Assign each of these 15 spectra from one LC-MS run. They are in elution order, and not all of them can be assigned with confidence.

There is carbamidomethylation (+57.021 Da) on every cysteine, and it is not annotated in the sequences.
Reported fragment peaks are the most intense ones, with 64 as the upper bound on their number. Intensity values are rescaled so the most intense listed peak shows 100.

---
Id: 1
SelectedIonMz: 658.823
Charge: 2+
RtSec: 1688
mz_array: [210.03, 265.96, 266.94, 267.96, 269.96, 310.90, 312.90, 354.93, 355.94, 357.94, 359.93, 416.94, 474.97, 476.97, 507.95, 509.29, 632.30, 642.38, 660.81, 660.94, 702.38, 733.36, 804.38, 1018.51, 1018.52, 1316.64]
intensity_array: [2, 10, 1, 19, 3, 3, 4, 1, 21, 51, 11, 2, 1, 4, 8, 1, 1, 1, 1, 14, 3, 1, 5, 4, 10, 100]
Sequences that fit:
- EAREETPTVER (toss-up)
Fragment annotation: 702.38 y6 | 1316.64 precursor

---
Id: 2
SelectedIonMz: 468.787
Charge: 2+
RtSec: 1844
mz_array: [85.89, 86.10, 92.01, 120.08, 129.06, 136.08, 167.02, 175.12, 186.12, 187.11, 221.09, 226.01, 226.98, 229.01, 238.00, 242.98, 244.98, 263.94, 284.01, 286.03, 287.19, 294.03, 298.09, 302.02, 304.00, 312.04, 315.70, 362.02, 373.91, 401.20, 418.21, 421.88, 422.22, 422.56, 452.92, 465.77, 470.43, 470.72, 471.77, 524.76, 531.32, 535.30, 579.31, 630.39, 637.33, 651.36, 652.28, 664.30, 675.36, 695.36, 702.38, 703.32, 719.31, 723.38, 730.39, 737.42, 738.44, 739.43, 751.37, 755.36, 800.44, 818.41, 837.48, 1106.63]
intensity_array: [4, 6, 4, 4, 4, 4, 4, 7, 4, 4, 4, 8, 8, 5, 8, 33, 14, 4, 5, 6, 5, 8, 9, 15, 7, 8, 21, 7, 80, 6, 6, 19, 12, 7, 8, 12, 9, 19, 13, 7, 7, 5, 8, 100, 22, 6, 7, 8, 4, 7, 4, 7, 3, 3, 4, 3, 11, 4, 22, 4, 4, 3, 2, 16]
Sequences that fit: no confident match

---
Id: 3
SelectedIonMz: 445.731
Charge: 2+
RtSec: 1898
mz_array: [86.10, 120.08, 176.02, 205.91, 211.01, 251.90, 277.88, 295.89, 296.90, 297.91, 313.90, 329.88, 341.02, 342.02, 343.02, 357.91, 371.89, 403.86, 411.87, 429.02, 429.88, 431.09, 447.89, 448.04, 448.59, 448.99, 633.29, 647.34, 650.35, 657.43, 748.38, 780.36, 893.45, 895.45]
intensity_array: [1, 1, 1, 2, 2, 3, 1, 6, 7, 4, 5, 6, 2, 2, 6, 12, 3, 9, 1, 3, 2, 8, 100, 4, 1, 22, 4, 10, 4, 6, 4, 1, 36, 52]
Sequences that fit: none found

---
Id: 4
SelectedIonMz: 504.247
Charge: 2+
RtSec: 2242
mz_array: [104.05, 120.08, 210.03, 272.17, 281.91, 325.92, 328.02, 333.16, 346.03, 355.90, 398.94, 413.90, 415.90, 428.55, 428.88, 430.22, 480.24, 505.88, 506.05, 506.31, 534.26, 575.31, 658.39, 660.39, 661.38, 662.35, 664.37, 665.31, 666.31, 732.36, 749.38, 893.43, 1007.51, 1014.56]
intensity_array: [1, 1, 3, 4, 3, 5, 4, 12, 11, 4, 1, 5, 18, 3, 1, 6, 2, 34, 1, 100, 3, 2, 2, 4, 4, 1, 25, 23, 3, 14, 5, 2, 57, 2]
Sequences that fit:
- FQALNDGSR (toss-up)
Fragment annotation: 120.08 immonium F | 732.36 y7

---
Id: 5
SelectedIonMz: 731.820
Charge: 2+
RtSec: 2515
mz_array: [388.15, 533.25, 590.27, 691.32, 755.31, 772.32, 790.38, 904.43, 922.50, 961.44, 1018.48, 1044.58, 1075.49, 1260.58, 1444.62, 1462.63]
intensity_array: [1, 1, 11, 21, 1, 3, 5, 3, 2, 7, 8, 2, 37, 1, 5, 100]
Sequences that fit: no confident match

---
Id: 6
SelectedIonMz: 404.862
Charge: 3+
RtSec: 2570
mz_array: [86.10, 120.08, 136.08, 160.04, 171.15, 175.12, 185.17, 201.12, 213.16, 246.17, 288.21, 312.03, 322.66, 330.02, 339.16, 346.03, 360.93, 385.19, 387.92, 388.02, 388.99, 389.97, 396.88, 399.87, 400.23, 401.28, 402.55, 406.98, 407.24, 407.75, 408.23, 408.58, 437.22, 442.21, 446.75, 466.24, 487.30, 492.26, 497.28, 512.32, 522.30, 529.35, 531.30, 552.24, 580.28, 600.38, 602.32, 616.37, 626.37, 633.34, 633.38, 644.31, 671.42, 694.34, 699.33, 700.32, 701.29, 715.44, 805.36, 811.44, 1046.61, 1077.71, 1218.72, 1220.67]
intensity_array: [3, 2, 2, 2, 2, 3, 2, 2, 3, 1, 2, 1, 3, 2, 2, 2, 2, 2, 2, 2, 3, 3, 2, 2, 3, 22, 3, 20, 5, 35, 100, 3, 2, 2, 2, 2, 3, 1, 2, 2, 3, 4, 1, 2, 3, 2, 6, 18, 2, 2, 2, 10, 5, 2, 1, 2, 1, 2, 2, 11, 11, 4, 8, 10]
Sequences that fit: no reliable match

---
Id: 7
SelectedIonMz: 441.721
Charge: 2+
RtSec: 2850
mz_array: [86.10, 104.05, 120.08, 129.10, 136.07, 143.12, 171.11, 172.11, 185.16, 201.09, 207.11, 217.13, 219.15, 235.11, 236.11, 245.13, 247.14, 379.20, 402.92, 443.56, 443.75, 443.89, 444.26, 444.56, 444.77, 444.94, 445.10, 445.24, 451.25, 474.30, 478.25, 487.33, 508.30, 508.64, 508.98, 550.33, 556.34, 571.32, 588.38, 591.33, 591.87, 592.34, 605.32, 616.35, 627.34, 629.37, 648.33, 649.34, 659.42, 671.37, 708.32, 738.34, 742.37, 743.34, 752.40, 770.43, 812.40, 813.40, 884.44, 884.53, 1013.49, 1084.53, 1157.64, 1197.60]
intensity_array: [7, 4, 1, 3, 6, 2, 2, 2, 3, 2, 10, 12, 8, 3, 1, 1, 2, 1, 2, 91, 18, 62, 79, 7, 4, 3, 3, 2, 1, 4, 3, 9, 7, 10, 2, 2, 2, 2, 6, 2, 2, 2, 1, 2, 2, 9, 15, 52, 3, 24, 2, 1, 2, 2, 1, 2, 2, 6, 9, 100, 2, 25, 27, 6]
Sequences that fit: no reliable match

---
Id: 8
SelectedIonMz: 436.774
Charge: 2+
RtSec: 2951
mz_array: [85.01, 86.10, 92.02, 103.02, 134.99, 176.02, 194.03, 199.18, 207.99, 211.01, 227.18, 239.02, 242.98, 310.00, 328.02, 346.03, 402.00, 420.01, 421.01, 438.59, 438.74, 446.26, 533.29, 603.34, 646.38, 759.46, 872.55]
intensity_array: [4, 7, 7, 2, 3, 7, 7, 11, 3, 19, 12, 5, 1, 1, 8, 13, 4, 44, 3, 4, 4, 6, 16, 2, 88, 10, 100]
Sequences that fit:
- LLISPTTK (very likely)
Formula: C40H73N9O12
Fragment annotation: 86.10 immonium L/I | 199.18 a2 | 227.18 b2 | 446.26 y4 | 533.29 y5 | 646.38 y6 | 759.46 y7 | 872.55 precursor

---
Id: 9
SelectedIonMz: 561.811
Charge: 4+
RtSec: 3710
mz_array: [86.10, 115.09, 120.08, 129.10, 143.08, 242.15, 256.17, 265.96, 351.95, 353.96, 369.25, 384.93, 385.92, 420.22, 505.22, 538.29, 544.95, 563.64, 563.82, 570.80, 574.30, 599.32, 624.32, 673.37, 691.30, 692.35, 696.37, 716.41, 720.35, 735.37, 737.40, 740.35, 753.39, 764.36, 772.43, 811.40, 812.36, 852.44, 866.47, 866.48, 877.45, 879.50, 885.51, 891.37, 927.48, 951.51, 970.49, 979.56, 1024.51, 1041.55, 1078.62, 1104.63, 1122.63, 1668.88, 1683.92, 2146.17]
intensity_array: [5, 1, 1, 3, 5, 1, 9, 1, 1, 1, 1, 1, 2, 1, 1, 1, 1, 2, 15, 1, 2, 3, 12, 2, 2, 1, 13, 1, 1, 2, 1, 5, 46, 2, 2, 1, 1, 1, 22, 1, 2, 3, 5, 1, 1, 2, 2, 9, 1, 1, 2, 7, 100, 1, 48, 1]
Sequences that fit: not identified

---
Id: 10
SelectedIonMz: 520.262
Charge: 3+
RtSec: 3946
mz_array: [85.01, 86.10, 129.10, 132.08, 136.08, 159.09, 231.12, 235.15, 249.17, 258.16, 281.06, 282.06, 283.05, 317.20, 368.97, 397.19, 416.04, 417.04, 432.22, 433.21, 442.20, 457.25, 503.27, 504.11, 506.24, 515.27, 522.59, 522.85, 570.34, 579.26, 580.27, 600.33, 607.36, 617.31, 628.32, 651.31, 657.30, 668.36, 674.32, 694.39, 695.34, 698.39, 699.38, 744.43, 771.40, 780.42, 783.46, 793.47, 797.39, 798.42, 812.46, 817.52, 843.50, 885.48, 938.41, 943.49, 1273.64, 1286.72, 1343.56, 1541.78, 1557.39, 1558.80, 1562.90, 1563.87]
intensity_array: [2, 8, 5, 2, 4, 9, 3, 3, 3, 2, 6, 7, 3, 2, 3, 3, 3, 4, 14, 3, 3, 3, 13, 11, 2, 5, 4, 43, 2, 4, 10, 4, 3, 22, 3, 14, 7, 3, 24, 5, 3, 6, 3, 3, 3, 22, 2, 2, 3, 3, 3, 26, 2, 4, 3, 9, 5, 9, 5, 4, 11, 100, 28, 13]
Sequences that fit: no peptide assigned

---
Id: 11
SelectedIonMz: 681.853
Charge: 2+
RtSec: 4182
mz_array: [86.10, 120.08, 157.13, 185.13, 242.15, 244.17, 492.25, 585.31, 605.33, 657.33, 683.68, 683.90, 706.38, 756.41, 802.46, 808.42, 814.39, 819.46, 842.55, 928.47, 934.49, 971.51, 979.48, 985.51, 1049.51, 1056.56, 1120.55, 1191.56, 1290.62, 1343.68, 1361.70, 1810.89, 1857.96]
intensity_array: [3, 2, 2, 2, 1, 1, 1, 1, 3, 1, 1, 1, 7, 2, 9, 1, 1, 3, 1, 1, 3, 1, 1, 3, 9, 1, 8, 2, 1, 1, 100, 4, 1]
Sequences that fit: unidentified

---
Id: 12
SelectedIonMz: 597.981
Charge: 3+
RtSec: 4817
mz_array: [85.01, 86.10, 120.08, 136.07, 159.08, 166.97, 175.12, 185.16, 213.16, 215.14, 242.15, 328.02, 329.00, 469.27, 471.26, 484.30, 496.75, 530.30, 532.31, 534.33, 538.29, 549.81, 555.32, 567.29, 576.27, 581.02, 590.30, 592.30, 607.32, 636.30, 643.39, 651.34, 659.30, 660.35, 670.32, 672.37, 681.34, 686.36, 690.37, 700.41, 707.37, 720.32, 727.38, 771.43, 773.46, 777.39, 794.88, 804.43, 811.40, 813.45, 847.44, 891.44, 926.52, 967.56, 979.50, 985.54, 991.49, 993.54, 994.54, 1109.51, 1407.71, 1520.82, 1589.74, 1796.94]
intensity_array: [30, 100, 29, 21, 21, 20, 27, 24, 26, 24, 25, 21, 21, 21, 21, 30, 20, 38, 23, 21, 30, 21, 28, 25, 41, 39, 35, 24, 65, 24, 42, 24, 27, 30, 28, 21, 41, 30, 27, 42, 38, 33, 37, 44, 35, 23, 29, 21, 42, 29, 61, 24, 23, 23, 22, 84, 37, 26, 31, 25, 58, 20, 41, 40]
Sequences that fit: not identified

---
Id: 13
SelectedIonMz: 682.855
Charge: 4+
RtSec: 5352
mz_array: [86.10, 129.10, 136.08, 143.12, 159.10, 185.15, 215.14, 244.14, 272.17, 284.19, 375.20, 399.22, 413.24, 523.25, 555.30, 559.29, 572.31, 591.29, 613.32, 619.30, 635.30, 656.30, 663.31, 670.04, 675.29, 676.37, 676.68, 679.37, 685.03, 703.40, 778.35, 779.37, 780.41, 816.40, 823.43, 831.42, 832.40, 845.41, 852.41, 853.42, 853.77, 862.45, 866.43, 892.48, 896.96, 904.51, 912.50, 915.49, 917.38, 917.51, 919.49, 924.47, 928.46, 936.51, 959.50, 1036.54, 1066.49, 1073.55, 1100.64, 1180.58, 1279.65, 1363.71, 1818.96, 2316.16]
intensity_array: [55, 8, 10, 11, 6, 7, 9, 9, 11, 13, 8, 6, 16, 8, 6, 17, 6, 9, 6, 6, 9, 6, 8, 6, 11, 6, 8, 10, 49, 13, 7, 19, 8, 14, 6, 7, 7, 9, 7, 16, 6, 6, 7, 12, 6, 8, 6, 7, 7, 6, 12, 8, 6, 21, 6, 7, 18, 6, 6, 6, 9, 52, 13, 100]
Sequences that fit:
- GLIEPGEDVLAAANRELKEEAGYGAR (likely)
Fragment annotation: 86.10 immonium L/I | 136.08 immonium Y | 143.12 a2 | 284.19 b3 | 399.22 int DVLA | 413.24 b4 | 523.25 y5 | 853.42 y16++ | 959.50 y18++ | 1279.65 y24++ | 1818.96 y17 | 2316.16 y22

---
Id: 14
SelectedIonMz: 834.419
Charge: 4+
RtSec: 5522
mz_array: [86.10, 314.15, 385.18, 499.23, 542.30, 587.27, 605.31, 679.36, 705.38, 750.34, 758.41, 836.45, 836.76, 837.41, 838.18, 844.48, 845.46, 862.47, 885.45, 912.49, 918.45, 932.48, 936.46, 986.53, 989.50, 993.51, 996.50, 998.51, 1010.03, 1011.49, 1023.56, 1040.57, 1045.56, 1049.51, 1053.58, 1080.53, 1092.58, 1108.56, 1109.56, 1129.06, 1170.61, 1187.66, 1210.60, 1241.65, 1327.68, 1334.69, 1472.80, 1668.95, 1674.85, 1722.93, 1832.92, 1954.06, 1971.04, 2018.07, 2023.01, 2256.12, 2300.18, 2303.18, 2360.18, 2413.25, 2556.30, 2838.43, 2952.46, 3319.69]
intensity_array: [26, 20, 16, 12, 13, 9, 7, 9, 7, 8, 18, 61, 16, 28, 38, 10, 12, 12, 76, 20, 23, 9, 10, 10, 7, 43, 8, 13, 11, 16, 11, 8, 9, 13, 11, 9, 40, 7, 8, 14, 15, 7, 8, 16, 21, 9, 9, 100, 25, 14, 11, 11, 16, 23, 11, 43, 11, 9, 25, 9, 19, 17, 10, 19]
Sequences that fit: unassigned

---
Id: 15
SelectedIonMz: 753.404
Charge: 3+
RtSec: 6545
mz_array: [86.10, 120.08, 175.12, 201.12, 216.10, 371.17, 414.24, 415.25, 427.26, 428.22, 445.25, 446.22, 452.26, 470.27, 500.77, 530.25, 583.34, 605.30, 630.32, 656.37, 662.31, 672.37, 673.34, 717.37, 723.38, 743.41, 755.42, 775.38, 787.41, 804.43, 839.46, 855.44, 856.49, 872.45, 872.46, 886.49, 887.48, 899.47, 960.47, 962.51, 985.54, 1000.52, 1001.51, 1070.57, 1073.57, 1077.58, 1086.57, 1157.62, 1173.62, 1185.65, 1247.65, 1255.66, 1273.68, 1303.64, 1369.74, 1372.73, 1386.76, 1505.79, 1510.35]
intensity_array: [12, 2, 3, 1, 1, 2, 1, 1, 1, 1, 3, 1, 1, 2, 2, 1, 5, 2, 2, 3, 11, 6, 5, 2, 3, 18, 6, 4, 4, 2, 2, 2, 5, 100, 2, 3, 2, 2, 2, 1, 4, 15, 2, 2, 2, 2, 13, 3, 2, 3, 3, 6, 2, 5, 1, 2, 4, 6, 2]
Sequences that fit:
- GLADLLASGQFVTLPLGATEER (very likely)
Formula: C100H164N26O33
Fragment annotation: 86.10 immonium L/I | 120.08 immonium F | 175.12 y1 | 470.27 b5 | 583.34 b6 | 605.30 y5 | 662.31 y6 | 775.38 y7 | 872.45 y8 | 985.54 y9 | 1000.52 y19-NH3++ | 1073.57 b11 | 1086.57 y10 | 1185.65 y11 | 1255.66 b13-H2O | 1273.68 b13 | 1369.74 b14-NH3 | 1386.76 b14

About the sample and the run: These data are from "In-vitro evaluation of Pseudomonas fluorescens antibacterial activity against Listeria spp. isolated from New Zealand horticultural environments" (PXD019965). The biological material was derived from Pseudomonas fluorescens. Cultures grown 24 h in BHI broth, pelleted; whole-cell lysates urea-denatured, cysteines alkylated with iodoacetamide, trypsin digested; nanoLC-MS/MS on TripleTOF 6600 with information-dependent acquisition, ProteinPilot search against UniProt P. fluorescens. Sample conditions: material: cells; medium: BHI broth; time: 24 h growth; extract: whole-cell lysate, tryptic digest. The digest was prepared with trypsin. MS instrument: TripleTOF 6600.